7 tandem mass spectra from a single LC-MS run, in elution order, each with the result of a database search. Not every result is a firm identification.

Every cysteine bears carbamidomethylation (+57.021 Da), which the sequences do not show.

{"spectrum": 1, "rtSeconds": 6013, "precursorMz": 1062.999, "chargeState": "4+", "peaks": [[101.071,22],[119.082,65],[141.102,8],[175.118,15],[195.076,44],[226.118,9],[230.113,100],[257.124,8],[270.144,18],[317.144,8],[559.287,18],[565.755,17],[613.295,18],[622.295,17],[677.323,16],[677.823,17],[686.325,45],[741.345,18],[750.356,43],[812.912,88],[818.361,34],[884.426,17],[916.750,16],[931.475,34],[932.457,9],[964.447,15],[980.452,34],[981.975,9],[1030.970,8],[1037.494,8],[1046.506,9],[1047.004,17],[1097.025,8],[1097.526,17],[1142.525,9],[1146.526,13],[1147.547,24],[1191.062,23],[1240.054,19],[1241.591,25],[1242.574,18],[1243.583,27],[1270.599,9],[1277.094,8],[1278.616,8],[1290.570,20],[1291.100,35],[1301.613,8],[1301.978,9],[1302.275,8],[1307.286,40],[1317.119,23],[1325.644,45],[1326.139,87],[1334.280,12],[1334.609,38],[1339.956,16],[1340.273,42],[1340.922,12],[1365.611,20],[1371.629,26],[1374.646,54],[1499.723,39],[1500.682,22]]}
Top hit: TQSEESRPQSLQQPATSTTETPAS[+79.9663]PAHTTPQTQSTSGRR at M+2
Est. probability: 0.85
Could also be: other [0.15]
Modified residues: phosphorylation on S24 | Formula: C168H277N56O71P | Bonds covered: 14 of 38 | From protein: Cyclic AMP-dependent transcription factor ATF-2 (ATF2, P15336) | Precursor neutral mass: 4247.967 Da (M+2 peak)
Fragment matches: Q immonium = 101.071; y1 = 175.118; int PQ = 226.118; b2 = 230.113; int QQ = 257.124; int PAT = 270.144; b3 = 317.144; y10²⁺ = 559.287; b10²⁺ = 565.755; b11-H2O²⁺ = 613.295; b11²⁺ = 622.295; b12-H2O²⁺ = 677.323; b12-NH3²⁺ = 677.823; b12²⁺ = 686.325; b13-H2O²⁺ = 741.345; b13²⁺ = 750.356; y15²⁺ = 812.912; b7 = 818.361; y26³⁺ = 916.750; y18-H3PO4²⁺ = 931.475; y18²⁺ = 980.452; y19-H3PO4²⁺ = 981.975; y19²⁺ = 1030.970; y20-H3PO4²⁺ = 1046.506; y20-H3PO4²⁺ M+1 = 1047.004; y21-H3PO4²⁺ = 1097.025; y21-H3PO4²⁺ M+1 = 1097.526; y22-H3PO4²⁺ = 1147.547; y23-H3PO4²⁺ = 1191.062; y23²⁺ = 1240.054; y24-H3PO4²⁺ = 1241.591; b11 = 1243.583; y25-H3PO4²⁺ = 1277.094; y24²⁺ = 1290.570; y26-H3PO4²⁺ = 1325.644; y26-H3PO4²⁺ M+1 = 1326.139; y37³⁺ = 1339.956; y26-H2O²⁺ = 1365.611; b12 = 1371.629; y26²⁺ = 1374.646; b13 = 1499.723

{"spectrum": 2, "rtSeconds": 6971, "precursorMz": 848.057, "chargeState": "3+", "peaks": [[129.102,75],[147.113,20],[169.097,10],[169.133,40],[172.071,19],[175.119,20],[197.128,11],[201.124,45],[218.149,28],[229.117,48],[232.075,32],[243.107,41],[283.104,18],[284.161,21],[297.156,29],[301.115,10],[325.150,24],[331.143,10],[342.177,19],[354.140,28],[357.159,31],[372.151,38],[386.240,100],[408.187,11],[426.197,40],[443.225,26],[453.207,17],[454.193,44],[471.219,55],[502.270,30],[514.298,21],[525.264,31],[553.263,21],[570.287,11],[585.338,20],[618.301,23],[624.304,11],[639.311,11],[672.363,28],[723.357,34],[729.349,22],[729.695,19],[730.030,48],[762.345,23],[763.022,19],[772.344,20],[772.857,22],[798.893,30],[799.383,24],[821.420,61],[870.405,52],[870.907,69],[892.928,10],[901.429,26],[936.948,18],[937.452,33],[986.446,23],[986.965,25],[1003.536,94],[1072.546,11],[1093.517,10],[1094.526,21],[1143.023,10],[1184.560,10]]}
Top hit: VEGNAVACPVSSAQS[+79.9663]PPHSAGAPAAK at M+2
Est. probability: 0.85
Could also be: VEGNAVACPVSS[+79.9663]AQSPPHSAGAPAAK at M+2 [0.05]; VEGNAVACPVS[+79.9663]SAQSPPHSAGAPAAK at M+2 [0.05]
Too few site-determining ions to place the modification firmly.
Modified residues: phosphorylation on S15 | Formula: C103H167N32O39PS | Bonds covered: 12 of 25 | From protein: Histone-lysine N-methyltransferase 2C (KMT2C, Q8NEZ4) | Precursor neutral mass: 2541.149 Da (M+2 peak)
Fragment matches under the best match: y1-H2O = 129.102; y1 = 147.113; int AP = 169.097; int PV-CO = 169.133; int GN = 172.071; int PV = 197.128; a2 = 201.124; y2 = 218.149; b2 = 229.117; int AC = 232.075; int GNA = 243.107; int EGN-H2O = 283.104; int PVS = 284.161; int AGAP = 297.156; int EGN = 301.115; int VAC = 331.143; int GNAV = 342.177; int CPV = 357.159; int EGNA = 372.151; y4 = 386.240; a5 = 443.225; b5-H2O = 453.207; b5-NH3 = 454.193; b5 = 471.219; y11²⁺ = 502.270; y6 = 514.298; b6-NH3 = 553.263; b6 = 570.287; y7 = 585.338; b7-NH3 = 624.304; y8 = 672.363; y16-H3PO4²⁺ = 723.357; y16²⁺ = 772.344; y18-H3PO4²⁺ = 821.420; y18²⁺ = 870.405; y18²⁺ M+1 = 870.907; y19-H3PO4²⁺ = 901.429; y20-H3PO4²⁺ = 936.948; y20-H3PO4²⁺ M+1 = 937.452; y11 = 1003.536; y12-H3PO4 = 1072.546

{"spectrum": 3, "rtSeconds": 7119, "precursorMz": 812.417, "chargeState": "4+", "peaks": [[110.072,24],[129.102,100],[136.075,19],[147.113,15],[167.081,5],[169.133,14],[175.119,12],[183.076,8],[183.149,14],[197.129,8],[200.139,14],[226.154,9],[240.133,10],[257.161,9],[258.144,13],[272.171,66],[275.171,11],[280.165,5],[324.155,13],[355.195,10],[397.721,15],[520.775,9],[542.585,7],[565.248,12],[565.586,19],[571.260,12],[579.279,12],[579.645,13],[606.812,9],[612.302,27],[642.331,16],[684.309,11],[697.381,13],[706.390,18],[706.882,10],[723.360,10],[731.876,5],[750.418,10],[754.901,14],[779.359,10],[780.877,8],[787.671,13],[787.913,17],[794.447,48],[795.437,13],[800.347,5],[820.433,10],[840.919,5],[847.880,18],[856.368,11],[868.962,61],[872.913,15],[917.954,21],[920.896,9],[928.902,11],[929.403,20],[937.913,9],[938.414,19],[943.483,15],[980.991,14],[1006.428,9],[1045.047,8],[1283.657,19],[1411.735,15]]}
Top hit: KKQQQLEEEAAKPPEPEKPVS[+79.9663]PPPVEQK at M+1
Est. probability: 0.90
Modified residues: phosphorylation on S21 | Formula: C140H230N37O49P | Bonds covered: 12 of 27 | From protein: Nuclear receptor corepressor 1 (NCOR1, O75376) | Precursor neutral mass: 3245.639 Da (M+1 peak)
Fragment matches: b2²⁺ = 129.102; y1 = 147.113; int PV-CO = 169.133; int PV = 197.129; int AK = 200.139; int KP = 226.154; b4²⁺ = 257.161; y2-NH3 = 258.144; y2 = 275.171; int PPE = 324.155; int PEK = 355.195; y7²⁺ = 397.721; y10²⁺ = 579.279; b10²⁺ = 606.812; y16³⁺ = 612.302; b11²⁺ = 642.331; y6 = 697.381; b12²⁺ = 706.390; b13²⁺ = 754.901; p-H3PO4⁴⁺ = 787.671; y7 = 794.447; y15-H3PO4²⁺ = 820.433; y16-H3PO4²⁺ = 868.962; y16²⁺ = 917.954; b17²⁺ = 980.991; b18²⁺ = 1045.047; b11 = 1283.657; b12 = 1411.735

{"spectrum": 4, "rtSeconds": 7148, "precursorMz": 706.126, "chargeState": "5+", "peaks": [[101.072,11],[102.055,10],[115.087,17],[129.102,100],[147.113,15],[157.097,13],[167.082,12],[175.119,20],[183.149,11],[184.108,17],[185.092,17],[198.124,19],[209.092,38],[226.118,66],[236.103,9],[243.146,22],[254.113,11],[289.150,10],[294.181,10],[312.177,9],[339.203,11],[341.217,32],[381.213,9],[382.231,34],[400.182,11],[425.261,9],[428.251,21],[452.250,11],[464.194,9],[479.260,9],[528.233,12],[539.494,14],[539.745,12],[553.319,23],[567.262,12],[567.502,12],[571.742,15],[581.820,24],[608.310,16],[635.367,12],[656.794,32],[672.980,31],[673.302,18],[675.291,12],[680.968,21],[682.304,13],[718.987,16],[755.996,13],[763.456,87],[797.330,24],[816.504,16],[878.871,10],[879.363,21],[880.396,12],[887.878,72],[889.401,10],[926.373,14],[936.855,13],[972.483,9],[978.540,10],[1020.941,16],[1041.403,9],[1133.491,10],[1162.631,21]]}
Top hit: KEESHSNDQS[+79.9663]PQIRAS[+79.9663]PSPQPSSQPLQIHR at M+1
Est. probability: 0.30
Could also be: KEESHSNDQS[+79.9663]PQIRASPS[+79.9663]PQPSSQPLQIHR at M+1 [0.25]; KEESHSNDQSPQIRAS[+79.9663]PS[+79.9663]PQPSSQPLQIHR at M+1 [0.20]; other [0.25]
Too few site-determining ions to place the modification firmly.
Precursor neutral mass: 3525.594 Da (M+1 peak)
Fragment matches under the best match: Q immonium = 101.072; E immonium = 102.055; y1 = 175.119; b3-H2O²⁺ = 185.092; y2 = 312.177; int PQI = 339.203; y6²⁺ = 382.231; int QPSS = 400.182; y3 = 425.261; b8²⁺ = 464.194; y4 = 553.319; y10²⁺ = 581.820; b12-H3PO4²⁺ = 675.291; y6 = 763.456; y8 = 978.540; b18-H3PO4²⁺ = 1020.941; b20-H3PO4²⁺ = 1133.491; y10 = 1162.631

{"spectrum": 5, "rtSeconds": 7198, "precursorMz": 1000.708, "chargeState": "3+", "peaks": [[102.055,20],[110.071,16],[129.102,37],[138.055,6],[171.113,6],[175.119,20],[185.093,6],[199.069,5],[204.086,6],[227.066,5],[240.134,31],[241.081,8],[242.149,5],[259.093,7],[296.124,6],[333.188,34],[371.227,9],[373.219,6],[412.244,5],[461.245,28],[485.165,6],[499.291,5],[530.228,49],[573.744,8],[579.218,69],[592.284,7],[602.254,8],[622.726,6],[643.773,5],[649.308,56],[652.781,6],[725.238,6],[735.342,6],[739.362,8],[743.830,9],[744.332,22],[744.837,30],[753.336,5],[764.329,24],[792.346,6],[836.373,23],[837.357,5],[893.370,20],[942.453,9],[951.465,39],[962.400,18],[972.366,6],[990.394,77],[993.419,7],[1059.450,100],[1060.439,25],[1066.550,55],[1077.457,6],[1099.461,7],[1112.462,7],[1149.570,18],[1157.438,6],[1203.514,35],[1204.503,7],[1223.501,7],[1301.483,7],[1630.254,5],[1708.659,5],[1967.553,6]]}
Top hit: EKLQEEGGGS[+79.9663]DEEETGSPS[+79.9663]EDGMQSAR at M+1
Est. probability: 0.95
Modified residues: phosphorylation on S10 and phosphorylation on S19 | Formula: C110H177N33O59P2S | Bonds covered: 12 of 26 | From protein: Periodic tryptophan protein 1 homolog (PWP1, Q13610) | Precursor neutral mass: 2999.102 Da (M+1 peak)
Fragment matches: a1 = 102.055; y1 = 175.119; int SP = 185.093; b2-H2O = 240.134; int EE-H2O = 241.081; int LQ = 242.149; int EE = 259.093; y3 = 333.188; b3 = 371.227; y4 = 461.245; b4 = 499.291; y10-H3PO4²⁺ = 530.228; y11-H3PO4²⁺ = 573.744; y10²⁺ = 579.218; y5 = 592.284; y12-H3PO4²⁺ = 602.254; y11²⁺ = 622.726; y6 = 649.308; y13-H3PO4²⁺ = 652.781; b6-H2O = 739.362; y7 = 764.329; y8 = 893.370; y9-H3PO4 = 962.400; y10-H3PO4 = 1059.450; y10 = 1157.438; y12-H3PO4 = 1203.514; y12 = 1301.483

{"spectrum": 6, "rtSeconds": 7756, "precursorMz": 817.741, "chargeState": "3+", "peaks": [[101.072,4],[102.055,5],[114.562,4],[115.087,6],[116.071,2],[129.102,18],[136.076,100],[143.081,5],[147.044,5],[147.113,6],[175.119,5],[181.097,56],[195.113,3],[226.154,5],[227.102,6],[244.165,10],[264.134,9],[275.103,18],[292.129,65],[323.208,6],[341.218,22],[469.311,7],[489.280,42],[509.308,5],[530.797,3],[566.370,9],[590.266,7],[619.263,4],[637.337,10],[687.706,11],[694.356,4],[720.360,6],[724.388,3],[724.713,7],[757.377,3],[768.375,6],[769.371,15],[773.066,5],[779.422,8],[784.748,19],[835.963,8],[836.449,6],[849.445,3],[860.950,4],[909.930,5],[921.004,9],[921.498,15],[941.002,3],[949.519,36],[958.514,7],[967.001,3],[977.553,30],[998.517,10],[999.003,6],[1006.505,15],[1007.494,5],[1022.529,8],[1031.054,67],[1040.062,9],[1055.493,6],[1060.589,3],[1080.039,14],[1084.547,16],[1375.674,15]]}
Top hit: YQYGGLNSGRPVT[+79.9663]PPRTANPPK at M+1
Est. probability: 0.85
Could also be: other [0.15]
Modified residues: phosphorylation on T13 | Formula: C105H165N32O34P | Bonds covered: 6 of 21 | From protein: Serine/threonine-protein phosphatase PP1-beta catalytic subunit (PPP1CB, P62140) | Precursor neutral mass: 2450.201 Da (M+1 peak)
Fragment matches: Q immonium = 101.072; y1-H2O = 129.102; Y immonium = 136.076; y1 = 147.113; int PP = 195.113; y2-H2O = 226.154; y2 = 244.165; a2 = 264.134; b2-NH3 = 275.103; b2 = 292.129; y3-H2O = 323.208; y3 = 341.218; y9²⁺ = 489.280; y10-H3PO4²⁺ = 530.797; int PPRTAN = 637.337; y20³⁺ = 720.360; p-H3PO4³⁺ = 784.748; y16-H3PO4²⁺ = 835.963; y18-H3PO4²⁺ = 921.004; y18-H3PO4²⁺ M+1 = 921.498; y19-H3PO4²⁺ = 949.519; y9 = 977.553; y19²⁺ = 998.517; b19-H3PO4²⁺ = 1006.505; y20-H3PO4²⁺ = 1031.054; b19²⁺ = 1055.493; y10-H3PO4 = 1060.589; y20²⁺ = 1080.039; b13-H3PO4 = 1375.674

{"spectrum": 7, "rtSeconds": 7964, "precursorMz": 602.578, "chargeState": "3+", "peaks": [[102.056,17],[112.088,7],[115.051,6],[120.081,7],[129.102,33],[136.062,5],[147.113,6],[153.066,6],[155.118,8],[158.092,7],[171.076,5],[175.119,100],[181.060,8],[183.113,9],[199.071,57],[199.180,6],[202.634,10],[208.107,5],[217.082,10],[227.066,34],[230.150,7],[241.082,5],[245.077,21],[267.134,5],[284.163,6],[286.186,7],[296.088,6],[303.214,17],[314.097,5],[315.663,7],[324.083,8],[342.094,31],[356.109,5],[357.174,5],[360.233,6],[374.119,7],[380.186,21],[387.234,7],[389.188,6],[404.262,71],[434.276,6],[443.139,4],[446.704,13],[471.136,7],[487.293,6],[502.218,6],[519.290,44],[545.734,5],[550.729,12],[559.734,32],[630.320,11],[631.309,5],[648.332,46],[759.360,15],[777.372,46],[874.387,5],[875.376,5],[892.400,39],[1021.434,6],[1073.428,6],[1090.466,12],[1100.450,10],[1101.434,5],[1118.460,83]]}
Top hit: unknown
Precursor neutral mass: 1804.712 Da

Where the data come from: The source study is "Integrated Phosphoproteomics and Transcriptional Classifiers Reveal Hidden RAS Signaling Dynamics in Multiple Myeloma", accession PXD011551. Sample origin: Homo sapiens. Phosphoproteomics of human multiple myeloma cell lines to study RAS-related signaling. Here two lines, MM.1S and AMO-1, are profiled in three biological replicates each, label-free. The sample: health: multiple myeloma; strain: AMO-1; extract: phosphopeptide enrichment (Fe3+-IMAC). Enzyme used for proteolysis: trypsin. Spectra from Q Exactive Plus, fragmentation method HCD.